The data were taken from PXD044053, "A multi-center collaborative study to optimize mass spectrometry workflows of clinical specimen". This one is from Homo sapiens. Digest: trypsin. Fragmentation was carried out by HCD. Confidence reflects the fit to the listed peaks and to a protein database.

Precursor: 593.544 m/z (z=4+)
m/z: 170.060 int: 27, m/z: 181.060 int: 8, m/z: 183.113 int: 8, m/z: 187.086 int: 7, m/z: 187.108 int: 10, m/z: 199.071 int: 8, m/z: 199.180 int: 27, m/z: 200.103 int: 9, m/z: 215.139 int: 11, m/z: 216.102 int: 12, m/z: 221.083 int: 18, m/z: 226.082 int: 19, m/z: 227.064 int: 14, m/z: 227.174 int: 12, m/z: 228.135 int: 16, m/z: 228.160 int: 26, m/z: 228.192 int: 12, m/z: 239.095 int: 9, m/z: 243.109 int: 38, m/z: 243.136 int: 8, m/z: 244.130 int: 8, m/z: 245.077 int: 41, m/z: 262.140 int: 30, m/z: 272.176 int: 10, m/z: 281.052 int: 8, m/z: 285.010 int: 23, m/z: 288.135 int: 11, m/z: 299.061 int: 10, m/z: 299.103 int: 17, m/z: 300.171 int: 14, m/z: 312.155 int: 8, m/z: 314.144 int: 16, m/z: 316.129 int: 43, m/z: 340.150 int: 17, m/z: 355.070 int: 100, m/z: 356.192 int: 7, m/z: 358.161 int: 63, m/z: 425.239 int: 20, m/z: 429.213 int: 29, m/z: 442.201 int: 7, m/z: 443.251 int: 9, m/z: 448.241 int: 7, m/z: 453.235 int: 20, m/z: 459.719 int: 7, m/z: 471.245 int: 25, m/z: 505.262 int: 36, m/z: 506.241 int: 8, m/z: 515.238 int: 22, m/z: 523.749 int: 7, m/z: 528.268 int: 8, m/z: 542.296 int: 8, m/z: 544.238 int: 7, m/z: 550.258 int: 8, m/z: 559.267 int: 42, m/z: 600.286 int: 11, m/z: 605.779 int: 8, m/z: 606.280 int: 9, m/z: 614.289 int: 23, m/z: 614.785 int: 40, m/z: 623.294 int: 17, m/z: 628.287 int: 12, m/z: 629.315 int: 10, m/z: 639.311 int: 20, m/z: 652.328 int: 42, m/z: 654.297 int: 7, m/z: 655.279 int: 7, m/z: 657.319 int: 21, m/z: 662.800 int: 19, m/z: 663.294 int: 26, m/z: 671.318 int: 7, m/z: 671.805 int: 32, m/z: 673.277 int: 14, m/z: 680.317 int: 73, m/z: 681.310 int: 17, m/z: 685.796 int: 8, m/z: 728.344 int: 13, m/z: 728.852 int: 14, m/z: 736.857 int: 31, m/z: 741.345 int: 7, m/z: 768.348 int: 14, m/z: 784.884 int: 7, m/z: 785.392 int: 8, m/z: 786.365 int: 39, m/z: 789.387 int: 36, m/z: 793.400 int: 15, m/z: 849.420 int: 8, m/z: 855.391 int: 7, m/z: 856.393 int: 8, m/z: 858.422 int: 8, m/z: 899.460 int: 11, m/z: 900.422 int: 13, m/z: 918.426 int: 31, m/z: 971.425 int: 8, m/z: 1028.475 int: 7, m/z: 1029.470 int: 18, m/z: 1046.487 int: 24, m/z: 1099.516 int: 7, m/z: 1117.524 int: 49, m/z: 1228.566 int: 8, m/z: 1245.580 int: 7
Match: EDLIWELLNQAQEHFGK[Carboxymethyl]DK (confidence 0.75); none of these (confidence 0.25)
Fragment matches: 262.140 (y2) | 448.241 (y3) | 505.262 (y4) | 652.328 (y5) | 789.387 (y6) | 918.426 (y7) | 459.719 (y7^2) | 1046.487 (y8) | 523.749 (y8^2) | 1117.524 (y9) | 559.267 (y9^2) | 1245.580 (y10) | 623.294 (y10^2) | 680.317 (y11^2) | 736.857 (y12^2) | 793.400 (y13^2) | 245.077 (b2) | 358.161 (b3) | 471.245 (b4) | 657.319 (b5) | 786.365 (b6) | 899.460 (b7) | 244.130 (y2-H2O) | 900.422 (y7-H2O) | 1028.475 (y8-H2O) | 1029.470 (y8-NH3) | 515.238 (y8-NH3^2) | 1099.516 (y9-H2O) | 550.258 (y9-H2O^2) | 1228.566 (y10-NH3) | 614.289 (y10-H2O^2) | 614.785 (y10-NH3^2) | 671.318 (y11-H2O^2) | 671.805 (y11-NH3^2) | 728.344 (y12-NH3^2) | 784.884 (y13-NH3^2) | 849.420 (y14-NH3^2) | 227.064 (b2-H2O) | 340.150 (b3-H2O) | 453.235 (b4-H2O) | 639.311 (b5-H2O) | 768.348 (b6-H2O) | 443.251 (a4) | 199.180 (int(LI-CO)) | 200.103 (int(QA)) | 215.139 (int(EL-CO)) | 227.174 (int(LI)) | 228.135 (int(LN)) | 243.109 (int(NQ)) | 243.136 (int(EL)) | 272.176 (int(IW-CO)) | 288.135 (int(WE-CO)) | 300.171 (int(IW)) | 314.144 (int(NQA)) | 316.129 (int(WE)) | 356.192 (int(LNQ)) | 429.213 (int(IWE)) | 442.201 (int(NQAQ)) | 542.296 (int(LIWE)) | 728.852 (y12-NH3^2 iso1) | 785.392 (y13-NH3^2 iso1)